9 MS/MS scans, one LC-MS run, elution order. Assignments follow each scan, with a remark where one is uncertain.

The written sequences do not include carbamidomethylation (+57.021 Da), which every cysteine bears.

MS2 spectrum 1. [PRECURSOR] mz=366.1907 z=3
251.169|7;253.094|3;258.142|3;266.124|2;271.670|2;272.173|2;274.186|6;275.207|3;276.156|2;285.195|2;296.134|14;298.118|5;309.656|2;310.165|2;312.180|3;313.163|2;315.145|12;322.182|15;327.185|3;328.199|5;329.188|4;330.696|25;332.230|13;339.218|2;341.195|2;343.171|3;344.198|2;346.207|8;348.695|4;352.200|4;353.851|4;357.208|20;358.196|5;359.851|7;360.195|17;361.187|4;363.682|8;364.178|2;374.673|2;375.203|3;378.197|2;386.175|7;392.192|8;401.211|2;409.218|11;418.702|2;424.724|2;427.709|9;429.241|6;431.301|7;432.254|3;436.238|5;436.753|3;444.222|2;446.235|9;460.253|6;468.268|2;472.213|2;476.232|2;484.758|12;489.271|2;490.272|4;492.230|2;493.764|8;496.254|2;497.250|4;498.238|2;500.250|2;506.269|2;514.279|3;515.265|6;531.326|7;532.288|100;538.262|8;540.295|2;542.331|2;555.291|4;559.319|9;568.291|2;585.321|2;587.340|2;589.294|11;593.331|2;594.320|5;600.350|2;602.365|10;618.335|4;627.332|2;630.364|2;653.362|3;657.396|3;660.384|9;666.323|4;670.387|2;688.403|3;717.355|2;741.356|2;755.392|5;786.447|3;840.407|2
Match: no peptide assigned

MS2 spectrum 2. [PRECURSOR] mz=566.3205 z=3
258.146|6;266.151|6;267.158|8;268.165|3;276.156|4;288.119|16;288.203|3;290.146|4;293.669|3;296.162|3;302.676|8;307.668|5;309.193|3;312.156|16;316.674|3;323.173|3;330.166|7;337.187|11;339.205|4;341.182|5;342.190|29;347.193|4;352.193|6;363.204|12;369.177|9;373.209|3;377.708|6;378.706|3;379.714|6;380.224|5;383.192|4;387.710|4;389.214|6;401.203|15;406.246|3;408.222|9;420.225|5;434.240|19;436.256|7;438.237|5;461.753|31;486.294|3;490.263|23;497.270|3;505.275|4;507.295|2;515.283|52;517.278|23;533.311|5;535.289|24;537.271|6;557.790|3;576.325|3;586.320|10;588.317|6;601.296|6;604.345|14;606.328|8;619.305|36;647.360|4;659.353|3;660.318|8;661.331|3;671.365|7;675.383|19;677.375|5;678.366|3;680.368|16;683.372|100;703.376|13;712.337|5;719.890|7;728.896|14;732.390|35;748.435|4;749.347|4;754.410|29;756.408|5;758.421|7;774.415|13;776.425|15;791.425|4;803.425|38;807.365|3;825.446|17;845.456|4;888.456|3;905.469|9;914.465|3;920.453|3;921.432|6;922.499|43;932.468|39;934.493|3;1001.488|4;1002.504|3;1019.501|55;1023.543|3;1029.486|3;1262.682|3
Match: no peptide assigned
Several fragments fit a peptide of similar m/z: ISEALETVDR/2 at m/z 566.79, with 290.146: y2 | 330.166: b3 | 389.214: y3 | 401.203: b4 | 490.263: y4 | 619.305: y5 | 732.390: y6 | 803.425: y7 | 932.468: y8 | 1019.501: y9

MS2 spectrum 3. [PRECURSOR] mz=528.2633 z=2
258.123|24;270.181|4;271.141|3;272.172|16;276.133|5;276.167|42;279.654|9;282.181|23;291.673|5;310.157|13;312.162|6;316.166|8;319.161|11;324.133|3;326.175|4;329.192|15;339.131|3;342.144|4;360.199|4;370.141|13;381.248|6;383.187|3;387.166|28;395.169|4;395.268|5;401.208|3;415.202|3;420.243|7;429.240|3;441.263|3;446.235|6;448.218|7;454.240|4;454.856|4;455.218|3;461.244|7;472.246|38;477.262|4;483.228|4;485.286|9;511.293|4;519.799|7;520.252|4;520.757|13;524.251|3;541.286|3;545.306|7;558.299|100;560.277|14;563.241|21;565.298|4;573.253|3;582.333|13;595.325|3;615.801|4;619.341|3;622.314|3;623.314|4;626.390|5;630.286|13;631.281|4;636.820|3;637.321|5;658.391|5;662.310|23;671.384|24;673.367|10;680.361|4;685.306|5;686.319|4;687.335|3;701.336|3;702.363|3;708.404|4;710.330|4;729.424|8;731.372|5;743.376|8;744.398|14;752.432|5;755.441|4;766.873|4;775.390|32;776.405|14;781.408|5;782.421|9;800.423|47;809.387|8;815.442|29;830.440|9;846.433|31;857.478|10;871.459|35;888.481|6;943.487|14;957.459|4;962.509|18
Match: no peptide assigned

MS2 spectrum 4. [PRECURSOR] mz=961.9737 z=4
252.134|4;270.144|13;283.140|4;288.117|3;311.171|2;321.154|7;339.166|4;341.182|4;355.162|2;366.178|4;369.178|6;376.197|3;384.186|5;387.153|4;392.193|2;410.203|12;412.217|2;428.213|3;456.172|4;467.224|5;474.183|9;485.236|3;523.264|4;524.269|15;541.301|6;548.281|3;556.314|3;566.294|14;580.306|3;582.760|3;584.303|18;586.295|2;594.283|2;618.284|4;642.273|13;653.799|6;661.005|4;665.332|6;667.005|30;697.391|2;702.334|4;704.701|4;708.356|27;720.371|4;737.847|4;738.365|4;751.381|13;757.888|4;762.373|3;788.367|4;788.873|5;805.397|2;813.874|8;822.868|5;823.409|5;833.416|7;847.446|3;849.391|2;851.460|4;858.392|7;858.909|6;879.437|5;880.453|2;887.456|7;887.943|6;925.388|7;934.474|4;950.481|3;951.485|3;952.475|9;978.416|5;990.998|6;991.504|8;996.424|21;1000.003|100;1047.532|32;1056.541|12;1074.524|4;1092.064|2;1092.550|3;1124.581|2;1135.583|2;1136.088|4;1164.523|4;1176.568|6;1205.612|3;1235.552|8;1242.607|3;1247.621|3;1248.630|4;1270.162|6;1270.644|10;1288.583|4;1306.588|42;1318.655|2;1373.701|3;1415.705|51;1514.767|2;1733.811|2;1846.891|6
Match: no peptide assigned

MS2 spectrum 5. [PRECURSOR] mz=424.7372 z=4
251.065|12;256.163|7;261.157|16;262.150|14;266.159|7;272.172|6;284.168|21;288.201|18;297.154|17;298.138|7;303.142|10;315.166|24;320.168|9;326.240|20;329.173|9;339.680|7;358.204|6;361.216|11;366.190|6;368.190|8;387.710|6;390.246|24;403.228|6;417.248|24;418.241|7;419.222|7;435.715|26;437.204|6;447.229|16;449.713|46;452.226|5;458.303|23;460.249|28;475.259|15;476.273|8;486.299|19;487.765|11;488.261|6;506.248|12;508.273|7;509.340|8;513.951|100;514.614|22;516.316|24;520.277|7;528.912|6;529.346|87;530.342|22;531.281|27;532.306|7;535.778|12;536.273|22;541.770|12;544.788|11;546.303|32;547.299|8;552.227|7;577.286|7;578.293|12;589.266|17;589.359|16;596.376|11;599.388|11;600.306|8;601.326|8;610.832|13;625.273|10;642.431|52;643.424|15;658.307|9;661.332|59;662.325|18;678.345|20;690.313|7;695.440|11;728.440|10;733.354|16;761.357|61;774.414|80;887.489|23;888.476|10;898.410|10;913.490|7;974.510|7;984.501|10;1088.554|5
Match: GVYRPGDTAHIAAVLR (85%)
Theoretical neutral mass: 1694.9216 Da | Explained intensity: 23%
Peak annotations: 256.163: int IAA | 288.201: y2 | 390.246: y7^2 | 417.248: y8-NH3^2 | 458.303: y4 | 513.951: y14^3 | 529.346: y5 | 610.832: y12^2 | 642.431: y6

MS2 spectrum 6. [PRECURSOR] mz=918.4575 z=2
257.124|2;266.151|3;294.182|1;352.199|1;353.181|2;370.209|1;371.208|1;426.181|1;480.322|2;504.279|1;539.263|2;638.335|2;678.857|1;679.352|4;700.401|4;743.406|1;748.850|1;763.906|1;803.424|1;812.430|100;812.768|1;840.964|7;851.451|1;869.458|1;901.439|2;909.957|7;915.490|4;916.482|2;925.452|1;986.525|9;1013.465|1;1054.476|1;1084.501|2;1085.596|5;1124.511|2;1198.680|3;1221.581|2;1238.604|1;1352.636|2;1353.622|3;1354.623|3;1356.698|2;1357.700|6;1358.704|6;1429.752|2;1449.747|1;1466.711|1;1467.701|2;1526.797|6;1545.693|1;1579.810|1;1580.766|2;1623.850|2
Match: RVRAWTESDNAFLDR (50%)
Peak annotations: 909.957: precursor-NH3^2 | 986.525: b8 | 1084.501: b9-NH3 | 1353.622: y11 | 1354.623: y11 isotope | 1580.766: y13
Probable co-eluting peptide: VNPPACLVATNPVTLDR/2 at m/z 918.98, with 504.279: y4 | 700.401: y6 | 915.490: y8 | 1085.596: y10 | 1198.680: y11 | 1358.704: y12 | 1429.752: y13 | 1526.797: y14 | 1623.850: y15

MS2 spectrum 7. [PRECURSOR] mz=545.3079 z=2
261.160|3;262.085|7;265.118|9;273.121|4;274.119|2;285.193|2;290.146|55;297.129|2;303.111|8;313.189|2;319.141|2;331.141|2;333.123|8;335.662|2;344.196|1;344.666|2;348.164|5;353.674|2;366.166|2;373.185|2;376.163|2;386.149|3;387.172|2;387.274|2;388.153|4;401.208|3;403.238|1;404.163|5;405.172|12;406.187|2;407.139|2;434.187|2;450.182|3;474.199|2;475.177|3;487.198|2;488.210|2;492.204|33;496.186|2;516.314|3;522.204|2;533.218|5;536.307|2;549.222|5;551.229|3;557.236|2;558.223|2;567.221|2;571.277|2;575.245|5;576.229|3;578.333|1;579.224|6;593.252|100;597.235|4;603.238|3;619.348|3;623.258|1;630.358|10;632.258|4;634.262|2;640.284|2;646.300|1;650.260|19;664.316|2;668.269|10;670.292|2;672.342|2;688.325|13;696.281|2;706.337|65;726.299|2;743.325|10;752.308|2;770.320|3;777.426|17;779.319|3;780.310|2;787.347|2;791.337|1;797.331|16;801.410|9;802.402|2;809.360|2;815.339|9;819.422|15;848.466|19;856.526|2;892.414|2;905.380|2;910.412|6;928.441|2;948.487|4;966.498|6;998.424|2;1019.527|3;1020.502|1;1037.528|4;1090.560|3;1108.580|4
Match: AGLAFNELVR (70%)
Peak annotations: 285.193: a4 | 313.189: b4 | 387.274: y3 | 516.314: y4 | 536.307: precursor-H2O^2 | 630.358: y5 | 777.426: y6 | 848.466: y7
Probable co-eluting peptide: TYTCAAFLLTSDDR/3 at m/z 545.26, with 265.118: b2 | 290.146: y2 | 366.166: b3 | 405.172: y3 | 492.204: y4 | 593.252: y5 | 597.235: b5 | 668.269: b6 | 706.337: y6 | 815.339: b7 | 819.422: y7 | 966.498: y8 | 1037.528: y9

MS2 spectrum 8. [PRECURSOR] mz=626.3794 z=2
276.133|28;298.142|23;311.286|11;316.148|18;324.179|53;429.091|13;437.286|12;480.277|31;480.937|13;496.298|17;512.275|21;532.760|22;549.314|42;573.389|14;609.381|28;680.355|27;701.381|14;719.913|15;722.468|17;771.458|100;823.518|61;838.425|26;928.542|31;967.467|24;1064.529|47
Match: DSLLTLLIAHR (90%)
Theoretical neutral mass: 1250.7347 Da | Explained intensity: 26% | Protein match: Glutamine-dependent NAD(+) synthetase (nadE, Q84FA9) | Position in protein: 360-370
Peak annotations: 298.142: b3-H2O | 316.148: b3 | 496.298: y4 | 512.275: b5-H2O | 609.381: y5 | 722.468: y6 | 823.518: y7
Probable co-eluting peptide: ELLVMDLPESAMFVQR/3 at m/z 626.65, with 549.314: y4 | 680.355: y5 | 838.425: y7 | 967.467: y8

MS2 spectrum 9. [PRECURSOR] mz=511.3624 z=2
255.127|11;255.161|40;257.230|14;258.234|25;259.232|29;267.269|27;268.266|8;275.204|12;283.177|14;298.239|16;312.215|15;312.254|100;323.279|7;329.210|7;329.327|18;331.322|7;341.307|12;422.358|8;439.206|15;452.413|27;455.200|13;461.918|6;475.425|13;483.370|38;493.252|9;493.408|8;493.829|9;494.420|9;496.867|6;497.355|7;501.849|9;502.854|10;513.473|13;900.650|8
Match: unknown

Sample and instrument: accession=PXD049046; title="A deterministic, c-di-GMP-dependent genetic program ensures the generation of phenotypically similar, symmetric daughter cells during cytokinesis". Source species: Myxococcus xanthus. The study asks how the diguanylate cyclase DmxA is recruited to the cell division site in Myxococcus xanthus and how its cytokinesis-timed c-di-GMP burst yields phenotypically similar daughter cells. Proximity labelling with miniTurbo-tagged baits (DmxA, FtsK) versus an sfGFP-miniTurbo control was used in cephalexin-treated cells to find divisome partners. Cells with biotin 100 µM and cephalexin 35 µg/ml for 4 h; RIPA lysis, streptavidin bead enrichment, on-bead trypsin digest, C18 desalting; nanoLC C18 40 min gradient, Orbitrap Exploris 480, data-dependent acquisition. Sample conditions: material: cells; treatment: biotin 100 µM and cephalexin 35 µg/ml; time: 4 h; medium: 1% CTT liquid medium; extract: streptavidin enrichment of biotinylated proteins, on-bead tryptic digest. Proteins were proteolysed with trypsin. The instrument was Orbitrap Exploris 480, and the fragmentation method was HCD.